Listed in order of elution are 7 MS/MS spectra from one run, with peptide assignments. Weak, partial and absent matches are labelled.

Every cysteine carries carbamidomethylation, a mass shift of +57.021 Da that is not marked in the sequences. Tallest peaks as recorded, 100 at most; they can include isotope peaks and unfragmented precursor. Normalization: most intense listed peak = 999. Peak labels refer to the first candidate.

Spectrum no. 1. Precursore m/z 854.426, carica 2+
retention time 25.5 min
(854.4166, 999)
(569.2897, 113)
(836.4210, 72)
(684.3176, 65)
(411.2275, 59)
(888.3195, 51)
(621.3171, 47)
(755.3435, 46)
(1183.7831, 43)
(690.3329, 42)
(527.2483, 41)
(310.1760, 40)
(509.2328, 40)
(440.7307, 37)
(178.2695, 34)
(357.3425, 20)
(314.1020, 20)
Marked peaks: no ion series assigned
Proposed peptide: unassigned

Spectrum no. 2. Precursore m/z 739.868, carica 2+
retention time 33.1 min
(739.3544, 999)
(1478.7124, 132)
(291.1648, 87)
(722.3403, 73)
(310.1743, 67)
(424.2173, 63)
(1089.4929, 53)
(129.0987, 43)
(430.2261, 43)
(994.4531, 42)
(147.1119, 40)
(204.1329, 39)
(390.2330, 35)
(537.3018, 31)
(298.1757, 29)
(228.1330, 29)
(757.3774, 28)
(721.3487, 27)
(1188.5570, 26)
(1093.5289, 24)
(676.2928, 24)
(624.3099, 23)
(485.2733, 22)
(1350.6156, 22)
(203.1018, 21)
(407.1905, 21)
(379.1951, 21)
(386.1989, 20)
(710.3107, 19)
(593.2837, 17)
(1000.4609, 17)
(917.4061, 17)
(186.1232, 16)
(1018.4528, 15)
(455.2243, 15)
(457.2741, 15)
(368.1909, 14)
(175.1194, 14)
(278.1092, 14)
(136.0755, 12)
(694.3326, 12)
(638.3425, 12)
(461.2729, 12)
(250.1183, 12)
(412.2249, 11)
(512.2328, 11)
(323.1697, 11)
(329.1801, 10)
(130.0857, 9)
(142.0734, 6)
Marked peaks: no ion series assigned
Proposed peptide: unidentified

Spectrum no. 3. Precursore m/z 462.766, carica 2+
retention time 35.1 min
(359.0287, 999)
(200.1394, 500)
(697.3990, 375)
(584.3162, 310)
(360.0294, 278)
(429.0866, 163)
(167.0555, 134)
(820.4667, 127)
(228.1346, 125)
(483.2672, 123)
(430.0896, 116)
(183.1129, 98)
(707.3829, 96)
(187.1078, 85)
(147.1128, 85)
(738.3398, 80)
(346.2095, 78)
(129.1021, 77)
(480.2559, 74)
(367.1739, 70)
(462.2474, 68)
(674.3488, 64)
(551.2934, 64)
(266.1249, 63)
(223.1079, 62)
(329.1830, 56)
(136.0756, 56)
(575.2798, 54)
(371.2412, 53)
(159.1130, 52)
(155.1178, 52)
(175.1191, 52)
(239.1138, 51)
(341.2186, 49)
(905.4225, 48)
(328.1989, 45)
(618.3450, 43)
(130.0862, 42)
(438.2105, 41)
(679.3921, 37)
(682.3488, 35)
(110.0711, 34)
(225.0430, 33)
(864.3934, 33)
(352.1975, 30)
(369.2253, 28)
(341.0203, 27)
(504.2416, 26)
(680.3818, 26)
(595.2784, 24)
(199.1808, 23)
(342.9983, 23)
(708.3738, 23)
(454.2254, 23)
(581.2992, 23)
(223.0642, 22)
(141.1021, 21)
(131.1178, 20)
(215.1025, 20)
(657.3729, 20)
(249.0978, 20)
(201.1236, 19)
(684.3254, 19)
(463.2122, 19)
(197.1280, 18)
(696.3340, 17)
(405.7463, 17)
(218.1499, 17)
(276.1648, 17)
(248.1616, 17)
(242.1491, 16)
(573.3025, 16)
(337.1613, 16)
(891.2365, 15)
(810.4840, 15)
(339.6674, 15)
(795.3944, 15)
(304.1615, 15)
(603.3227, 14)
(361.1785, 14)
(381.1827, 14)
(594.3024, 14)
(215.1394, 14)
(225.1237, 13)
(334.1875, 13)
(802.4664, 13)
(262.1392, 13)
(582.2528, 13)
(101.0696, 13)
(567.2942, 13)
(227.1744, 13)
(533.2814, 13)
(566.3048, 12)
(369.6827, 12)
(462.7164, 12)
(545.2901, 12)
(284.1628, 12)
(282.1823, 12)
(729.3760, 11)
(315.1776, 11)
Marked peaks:
147.11	y1 +K
218.15	y2 +A
697.40	y6
228.13	b2 +VQ
454.23	b4 +EP
707.38	b6 +PR
129.10	y1-H2O
130.09	y1-NH3
201.12	y2-NH3
679.39	y6-H2O
200.14	a2
329.18	a3
480.26	int(EPPR)
101.07	imm Q
Proposed peptide: VQEPPRAK (45%)

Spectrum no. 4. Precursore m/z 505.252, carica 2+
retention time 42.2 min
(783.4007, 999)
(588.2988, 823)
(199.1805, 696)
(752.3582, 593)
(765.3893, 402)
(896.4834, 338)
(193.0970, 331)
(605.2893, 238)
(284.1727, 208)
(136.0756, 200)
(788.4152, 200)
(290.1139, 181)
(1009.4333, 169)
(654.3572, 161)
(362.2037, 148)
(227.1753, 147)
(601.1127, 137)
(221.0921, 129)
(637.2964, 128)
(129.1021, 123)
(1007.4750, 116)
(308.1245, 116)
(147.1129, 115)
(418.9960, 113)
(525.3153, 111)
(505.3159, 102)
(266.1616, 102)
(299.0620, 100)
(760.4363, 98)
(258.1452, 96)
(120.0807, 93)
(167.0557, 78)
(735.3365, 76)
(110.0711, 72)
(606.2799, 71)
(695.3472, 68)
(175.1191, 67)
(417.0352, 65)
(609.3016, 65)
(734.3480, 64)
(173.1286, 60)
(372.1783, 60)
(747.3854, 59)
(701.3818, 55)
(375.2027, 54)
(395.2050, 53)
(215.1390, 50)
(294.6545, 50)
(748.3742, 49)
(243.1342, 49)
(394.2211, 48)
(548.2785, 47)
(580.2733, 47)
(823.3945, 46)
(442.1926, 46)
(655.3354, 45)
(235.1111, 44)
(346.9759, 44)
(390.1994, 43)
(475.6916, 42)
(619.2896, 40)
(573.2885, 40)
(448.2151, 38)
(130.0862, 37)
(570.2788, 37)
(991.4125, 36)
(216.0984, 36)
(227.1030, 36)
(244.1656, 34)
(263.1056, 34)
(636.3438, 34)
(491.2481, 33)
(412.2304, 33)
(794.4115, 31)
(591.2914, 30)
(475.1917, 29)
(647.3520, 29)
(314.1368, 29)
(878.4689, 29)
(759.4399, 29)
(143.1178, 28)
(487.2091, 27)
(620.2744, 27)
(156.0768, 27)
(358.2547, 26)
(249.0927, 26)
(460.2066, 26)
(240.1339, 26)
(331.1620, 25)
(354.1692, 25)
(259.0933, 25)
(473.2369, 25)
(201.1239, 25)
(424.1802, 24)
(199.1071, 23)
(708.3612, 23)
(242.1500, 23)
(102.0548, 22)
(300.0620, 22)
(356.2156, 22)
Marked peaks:
147.11	y1 +K
752.36	y6
258.15	b2 +KE
473.24	b4 +NT
620.27	b5 +M(+15.99)
748.37	b6 +K
129.10	y1-H2O
130.09	y1-NH3
734.35	y6-H2O
735.34	y6-NH3
240.13	b2-H2O
102.05	imm E
Proposed peptide: KENTM(+15.99)KDK (55%)
Likely interfering peptide: LIEELQHK, 2+, precursor 505.29. Ions: b2 227.18, y2 284.17, y3 412.23, y4 525.32, y5 654.36, y6 783.40, y7 896.48

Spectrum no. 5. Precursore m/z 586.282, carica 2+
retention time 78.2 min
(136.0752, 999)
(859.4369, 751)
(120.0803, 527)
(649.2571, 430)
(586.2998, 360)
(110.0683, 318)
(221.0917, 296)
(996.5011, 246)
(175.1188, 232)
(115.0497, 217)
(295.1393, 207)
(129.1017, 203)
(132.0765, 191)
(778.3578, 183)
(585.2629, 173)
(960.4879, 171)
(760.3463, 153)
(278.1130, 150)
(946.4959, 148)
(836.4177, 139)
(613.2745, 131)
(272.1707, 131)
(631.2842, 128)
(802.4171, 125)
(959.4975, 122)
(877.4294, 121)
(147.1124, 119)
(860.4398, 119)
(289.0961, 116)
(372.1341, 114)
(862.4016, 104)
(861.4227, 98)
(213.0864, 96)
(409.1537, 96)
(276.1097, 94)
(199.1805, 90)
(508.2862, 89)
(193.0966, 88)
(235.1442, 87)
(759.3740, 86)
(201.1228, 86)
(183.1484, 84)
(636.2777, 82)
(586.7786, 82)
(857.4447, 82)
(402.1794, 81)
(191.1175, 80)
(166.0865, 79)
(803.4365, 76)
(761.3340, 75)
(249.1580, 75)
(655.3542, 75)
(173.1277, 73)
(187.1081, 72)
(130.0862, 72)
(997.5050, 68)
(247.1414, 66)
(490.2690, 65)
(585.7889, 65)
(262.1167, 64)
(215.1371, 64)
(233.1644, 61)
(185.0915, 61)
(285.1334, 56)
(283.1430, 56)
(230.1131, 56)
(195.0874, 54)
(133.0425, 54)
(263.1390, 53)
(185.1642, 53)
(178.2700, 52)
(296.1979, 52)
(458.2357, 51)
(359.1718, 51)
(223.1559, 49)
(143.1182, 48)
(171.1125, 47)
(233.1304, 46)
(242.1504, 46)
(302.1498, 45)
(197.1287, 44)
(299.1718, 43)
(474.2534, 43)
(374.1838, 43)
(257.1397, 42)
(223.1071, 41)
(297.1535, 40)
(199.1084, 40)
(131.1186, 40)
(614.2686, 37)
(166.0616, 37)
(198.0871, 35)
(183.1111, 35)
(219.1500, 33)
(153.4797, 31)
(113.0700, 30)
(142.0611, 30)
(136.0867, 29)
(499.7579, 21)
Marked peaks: no ion series assigned
Proposed peptide: no reliable match

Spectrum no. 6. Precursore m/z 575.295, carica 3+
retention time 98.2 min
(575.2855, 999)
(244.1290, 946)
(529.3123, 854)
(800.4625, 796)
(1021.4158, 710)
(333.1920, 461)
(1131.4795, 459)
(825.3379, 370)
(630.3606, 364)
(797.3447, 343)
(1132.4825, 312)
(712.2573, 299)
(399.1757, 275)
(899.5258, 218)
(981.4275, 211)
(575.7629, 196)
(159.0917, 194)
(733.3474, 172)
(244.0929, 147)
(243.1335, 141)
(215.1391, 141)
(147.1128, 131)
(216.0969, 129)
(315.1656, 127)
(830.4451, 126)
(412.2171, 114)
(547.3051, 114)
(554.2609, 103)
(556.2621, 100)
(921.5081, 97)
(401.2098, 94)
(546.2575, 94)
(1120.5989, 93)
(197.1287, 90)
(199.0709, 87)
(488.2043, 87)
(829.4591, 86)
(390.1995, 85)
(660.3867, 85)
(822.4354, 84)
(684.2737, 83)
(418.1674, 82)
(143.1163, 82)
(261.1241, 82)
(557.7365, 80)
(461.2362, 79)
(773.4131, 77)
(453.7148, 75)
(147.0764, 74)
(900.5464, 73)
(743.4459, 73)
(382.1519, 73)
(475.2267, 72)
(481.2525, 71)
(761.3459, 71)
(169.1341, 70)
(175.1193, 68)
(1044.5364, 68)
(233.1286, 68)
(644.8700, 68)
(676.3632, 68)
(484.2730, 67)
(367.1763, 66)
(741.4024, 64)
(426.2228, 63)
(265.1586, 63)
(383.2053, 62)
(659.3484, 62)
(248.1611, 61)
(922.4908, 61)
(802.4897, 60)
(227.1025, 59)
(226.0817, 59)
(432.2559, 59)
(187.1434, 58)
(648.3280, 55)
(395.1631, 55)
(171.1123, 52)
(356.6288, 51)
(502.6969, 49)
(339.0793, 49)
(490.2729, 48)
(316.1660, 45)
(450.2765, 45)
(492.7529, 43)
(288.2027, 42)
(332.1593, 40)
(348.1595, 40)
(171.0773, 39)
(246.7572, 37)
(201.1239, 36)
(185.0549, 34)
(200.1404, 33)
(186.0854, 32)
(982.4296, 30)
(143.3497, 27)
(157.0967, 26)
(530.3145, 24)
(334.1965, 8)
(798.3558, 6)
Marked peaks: no ion series assigned
Proposed peptide: no confident match

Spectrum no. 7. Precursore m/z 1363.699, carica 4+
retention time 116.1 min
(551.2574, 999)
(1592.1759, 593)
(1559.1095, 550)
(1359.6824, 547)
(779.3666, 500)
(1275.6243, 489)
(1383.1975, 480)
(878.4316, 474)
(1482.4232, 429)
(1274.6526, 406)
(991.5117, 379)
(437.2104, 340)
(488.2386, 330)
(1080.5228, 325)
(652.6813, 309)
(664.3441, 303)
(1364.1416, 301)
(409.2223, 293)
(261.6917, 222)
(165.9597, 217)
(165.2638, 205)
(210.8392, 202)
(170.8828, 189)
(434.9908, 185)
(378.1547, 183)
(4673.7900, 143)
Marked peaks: no ion series assigned
Proposed peptide: no reliable match

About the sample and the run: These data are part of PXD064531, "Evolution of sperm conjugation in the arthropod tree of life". Recorded for this sample: organism: Cuerna striata; material: spermatostyles (pooled from several males); extract: SDS-PAGE gel slice, in-gel tryptic digest; fraction: gel slice 3. Enzyme: trypsin. Data were collected on Orbitrap Fusion Lumos.